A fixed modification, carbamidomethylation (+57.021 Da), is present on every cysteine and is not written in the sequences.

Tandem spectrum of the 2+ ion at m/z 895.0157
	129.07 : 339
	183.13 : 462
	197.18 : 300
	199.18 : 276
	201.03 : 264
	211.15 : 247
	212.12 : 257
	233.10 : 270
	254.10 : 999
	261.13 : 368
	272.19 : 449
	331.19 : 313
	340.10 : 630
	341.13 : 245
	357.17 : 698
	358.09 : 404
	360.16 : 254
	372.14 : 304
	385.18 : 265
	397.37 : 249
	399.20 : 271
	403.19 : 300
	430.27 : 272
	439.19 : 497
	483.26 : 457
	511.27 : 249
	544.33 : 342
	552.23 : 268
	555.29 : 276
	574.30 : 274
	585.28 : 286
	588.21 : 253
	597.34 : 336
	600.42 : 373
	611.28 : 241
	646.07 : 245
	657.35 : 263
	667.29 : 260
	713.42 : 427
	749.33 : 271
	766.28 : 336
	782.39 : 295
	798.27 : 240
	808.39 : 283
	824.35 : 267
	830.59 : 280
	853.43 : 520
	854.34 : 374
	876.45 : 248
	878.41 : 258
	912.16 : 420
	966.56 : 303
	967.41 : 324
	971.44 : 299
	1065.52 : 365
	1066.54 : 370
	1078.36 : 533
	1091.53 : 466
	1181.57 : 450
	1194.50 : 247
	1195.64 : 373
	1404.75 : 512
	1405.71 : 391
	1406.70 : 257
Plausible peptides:
- ITGLPIEVIADAIHQAK, high, 99%
Modifications: none
Chemical formula: C81H137N21O24
Calculated mass: 1788.0145 Da
Precursor mass error: +1.3 ppm
Matched intensity: 27%
Bonds covered: 9 of 16
Protein match: Polyribonucleotide nucleotidyltransferase (pnp, Q115K2)
Protein's organism: Trichodesmium erythraeum
Residues whose order the peaks leave open: I1-G3, P5-I6, A12-I13, H14-K17
Explained peaks: b3-H2O = 254.10, y8 = 853.43, y13 = 1404.75, y4 = 483.26, b3 = 272.19, y13 isotope = 1405.71, y10 = 1065.52, y1-H2O = 129.07, y9 = 966.56, b2-H2O = 197.18, y7 = 782.39, b4 = 385.18, y2-NH3 = 201.03, y6 = 667.29, y11 = 1194.50

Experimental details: Sample source (organism): Trichodesmium erythraeum IMS101. Proteins were digested with trypsin. Instrument used: Orbitrap Fusion. Fragments were measured at unit resolution, so match them within 0.5 m/z.